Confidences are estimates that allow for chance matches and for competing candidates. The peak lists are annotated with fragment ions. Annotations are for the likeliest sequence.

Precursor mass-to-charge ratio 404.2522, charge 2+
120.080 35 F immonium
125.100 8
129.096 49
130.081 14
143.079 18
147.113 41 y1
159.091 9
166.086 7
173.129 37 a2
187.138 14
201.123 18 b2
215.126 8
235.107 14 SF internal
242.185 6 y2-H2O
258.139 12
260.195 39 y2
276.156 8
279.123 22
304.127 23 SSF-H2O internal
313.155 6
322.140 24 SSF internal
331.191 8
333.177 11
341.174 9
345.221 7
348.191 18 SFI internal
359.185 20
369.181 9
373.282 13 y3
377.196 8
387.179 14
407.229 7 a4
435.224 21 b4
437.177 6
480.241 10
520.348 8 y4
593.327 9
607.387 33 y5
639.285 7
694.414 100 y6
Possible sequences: {"LSSFILK": "98%"}
Elemental formula: C39H66N8O10
Precursor error: -0.4 ppm
Matched intensity: 60%
Precursor neutral mass: 806.490 Da

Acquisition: Proteolysis was carried out with trypsin.